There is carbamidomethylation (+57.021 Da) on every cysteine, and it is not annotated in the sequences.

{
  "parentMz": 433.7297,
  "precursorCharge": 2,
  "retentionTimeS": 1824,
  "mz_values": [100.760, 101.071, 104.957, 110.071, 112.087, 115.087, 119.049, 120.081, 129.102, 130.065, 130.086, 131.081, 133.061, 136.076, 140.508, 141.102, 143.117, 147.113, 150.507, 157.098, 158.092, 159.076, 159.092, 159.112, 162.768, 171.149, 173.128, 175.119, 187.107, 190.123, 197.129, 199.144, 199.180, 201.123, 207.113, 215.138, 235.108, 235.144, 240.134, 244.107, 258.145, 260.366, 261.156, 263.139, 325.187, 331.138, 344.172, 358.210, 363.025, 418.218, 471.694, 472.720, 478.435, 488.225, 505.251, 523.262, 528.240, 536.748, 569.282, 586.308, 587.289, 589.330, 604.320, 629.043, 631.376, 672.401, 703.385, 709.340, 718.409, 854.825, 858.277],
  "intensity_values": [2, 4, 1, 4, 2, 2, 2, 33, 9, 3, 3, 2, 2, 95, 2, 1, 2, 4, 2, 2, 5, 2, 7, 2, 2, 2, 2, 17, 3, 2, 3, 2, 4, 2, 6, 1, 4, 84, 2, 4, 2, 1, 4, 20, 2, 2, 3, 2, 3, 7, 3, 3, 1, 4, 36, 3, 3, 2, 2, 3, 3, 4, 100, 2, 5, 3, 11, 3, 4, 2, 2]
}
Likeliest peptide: YVVSGWR (confidence 95%)
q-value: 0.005; From protein: Conserved protein (Rv3205c, O05861); Protein positions: 84-90; Protein's organism: Mycobacterium tuberculosis
Fragment ions:
  112.087 immonium R-NH3
  136.076 immonium Y
  158.092 y1-NH3
  159.092 immonium W
  159.112 internal-VS-CO
  171.149 internal-VV-CO
  175.119 y1
  187.107 internal-VS
  199.144 internal-VV
  235.144 a2
  244.107 internal-GW
  263.139 b2
  331.138 internal-SGW
  344.172 y2-NH3
  418.218 y3
  488.225 y4-NH3
  505.251 y4
  586.308 y5-H2O
  587.289 y5-NH3
  604.320 y5
  703.385 y6

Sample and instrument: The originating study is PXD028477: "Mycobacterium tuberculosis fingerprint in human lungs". Organisms in this study: Homo sapiens and Mycobacterium tuberculosis H37Rv. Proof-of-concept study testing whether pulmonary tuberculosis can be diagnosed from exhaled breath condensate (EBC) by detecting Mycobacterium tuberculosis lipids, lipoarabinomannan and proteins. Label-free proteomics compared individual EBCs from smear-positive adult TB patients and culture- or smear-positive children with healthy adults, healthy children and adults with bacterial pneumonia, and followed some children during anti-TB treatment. Sample details: material: exhaled breath condensate; extract: total protein, trypsin digest. The peptides result from digestion with trypsin. Run on Q Exactive HF-X.